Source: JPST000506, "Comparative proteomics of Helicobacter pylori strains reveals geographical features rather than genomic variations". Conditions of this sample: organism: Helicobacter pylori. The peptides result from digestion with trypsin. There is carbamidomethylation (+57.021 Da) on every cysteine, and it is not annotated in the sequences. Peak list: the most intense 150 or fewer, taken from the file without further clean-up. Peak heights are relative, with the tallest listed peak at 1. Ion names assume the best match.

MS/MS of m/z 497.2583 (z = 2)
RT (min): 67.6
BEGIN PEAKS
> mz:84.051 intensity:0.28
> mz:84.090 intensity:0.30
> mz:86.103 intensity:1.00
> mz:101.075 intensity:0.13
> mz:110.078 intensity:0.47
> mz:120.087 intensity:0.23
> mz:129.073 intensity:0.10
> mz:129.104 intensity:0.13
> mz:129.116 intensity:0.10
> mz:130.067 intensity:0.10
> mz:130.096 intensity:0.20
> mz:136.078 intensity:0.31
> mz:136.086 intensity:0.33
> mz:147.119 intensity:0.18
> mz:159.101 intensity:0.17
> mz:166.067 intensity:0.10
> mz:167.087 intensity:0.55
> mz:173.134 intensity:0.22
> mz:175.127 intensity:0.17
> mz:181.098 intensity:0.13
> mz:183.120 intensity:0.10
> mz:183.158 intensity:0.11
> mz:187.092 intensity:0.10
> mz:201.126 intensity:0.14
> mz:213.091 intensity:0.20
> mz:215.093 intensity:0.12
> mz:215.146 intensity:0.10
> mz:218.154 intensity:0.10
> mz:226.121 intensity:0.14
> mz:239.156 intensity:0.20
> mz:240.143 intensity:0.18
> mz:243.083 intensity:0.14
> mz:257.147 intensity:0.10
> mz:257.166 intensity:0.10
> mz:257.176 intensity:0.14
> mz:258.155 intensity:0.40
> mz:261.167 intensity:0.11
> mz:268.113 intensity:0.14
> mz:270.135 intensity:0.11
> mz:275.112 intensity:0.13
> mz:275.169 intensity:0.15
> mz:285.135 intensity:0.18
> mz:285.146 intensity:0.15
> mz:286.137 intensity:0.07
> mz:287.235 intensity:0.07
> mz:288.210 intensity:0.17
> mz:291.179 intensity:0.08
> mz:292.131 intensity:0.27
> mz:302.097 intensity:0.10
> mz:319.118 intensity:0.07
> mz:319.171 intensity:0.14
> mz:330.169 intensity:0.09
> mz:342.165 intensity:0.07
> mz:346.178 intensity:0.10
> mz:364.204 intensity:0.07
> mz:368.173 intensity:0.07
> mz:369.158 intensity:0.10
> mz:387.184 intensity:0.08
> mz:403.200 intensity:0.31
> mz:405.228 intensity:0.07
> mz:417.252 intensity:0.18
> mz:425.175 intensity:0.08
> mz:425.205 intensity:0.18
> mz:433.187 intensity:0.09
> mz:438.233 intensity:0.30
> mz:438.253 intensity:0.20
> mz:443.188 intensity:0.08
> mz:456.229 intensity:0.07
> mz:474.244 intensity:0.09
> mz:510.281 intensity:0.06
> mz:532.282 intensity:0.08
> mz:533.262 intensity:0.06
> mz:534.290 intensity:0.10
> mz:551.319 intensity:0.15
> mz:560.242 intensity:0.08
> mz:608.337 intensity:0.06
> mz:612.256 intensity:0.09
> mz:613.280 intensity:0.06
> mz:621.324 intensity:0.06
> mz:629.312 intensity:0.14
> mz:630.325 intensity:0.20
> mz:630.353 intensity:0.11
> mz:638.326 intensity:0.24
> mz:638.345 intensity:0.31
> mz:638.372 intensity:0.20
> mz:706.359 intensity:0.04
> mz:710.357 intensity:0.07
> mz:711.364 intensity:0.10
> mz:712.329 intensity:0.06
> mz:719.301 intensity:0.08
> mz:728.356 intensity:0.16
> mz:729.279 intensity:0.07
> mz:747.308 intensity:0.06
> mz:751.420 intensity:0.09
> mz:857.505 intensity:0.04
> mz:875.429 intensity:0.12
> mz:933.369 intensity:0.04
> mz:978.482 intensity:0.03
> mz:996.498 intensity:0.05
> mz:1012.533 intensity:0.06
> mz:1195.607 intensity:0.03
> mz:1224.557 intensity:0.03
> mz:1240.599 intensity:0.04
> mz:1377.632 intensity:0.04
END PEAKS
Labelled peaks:
- 275.17: y2
- 438.23: y3
- 551.32: y4
- 638.35: y5
- 751.42: y6
- 243.08: b2
- 443.19: b4
- 129.10: y1-H2O
- 258.16: y2-NH3
- 534.29: y4-NH3
- 621.32: y5-NH3
- 425.18: b4-H2O
- 215.09: a2
- 136.08: Y immonium
Plausible peptides:
* [Gln->pyro-Glu]-QMISLYQK | 99%
PTMs: cyclisation to pyroglutamate on the N-terminus
Explained intensity: 16%
Bond coverage: 5 of 7
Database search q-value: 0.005
Protein: UTP--glucose-1-phosphate uridylyltransferase (galU, A0A0K9MLR4)
Location: 144-151
Taxon: Helicobacter pylori
Observed mass: 992.502 Da